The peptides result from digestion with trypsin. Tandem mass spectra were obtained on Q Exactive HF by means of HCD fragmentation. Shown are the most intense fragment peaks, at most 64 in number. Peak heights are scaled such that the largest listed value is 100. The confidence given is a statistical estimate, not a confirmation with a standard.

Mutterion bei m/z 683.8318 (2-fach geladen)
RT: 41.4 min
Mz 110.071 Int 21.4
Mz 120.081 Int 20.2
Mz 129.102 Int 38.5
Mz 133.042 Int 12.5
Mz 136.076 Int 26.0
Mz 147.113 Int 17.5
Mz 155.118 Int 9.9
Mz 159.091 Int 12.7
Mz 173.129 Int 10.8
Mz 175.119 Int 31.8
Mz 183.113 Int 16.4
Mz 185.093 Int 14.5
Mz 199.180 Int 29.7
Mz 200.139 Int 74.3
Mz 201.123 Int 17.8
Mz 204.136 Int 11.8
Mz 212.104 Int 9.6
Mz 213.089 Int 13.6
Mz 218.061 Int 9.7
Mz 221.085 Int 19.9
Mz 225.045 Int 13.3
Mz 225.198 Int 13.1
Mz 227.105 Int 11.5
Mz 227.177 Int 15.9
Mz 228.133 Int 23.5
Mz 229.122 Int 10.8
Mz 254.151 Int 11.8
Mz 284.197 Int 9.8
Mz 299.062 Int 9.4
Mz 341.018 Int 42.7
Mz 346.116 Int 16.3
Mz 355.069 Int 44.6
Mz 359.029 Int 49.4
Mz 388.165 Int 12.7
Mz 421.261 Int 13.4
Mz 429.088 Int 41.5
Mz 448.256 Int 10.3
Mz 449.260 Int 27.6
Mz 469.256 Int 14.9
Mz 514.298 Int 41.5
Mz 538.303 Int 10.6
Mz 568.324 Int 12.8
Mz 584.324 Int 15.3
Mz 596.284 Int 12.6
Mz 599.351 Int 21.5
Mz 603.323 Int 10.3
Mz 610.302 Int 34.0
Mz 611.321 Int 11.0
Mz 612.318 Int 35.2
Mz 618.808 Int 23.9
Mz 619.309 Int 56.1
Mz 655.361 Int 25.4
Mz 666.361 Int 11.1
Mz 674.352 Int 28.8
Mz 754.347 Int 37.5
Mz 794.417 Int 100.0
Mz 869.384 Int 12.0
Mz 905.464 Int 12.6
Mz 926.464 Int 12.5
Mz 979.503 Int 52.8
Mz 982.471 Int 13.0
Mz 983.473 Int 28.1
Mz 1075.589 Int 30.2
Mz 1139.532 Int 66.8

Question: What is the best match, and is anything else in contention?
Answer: NLC(cam)GQPEVFFR
Reliability: very high, 99%
Other candidates: none

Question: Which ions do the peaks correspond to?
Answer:
- imm(F), 120.081
- imm(C(cam)), 133.042
- y(1), 175.119
- a(2), 200.139
- b(2), 228.133
- int C(cam)GQ, 346.116
- b(3), 388.165
- y(3), 469.256
- y(4), 568.324
- y(6), 794.417
- y(8), 979.503
- y(9), 1139.532

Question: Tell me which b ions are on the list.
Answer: b2 and b3.

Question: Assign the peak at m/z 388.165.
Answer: What appears at m/z 388.165 is b(3), namely the first 3 residues (NLC), charge 1+.

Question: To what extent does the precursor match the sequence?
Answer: The mass error is -0.7 ppm, as the calculated m/z is 683.8323.

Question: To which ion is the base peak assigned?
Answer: Identity of m/z 794.417: y(6) - the last 6 residues (PEVFFR), charge 1+.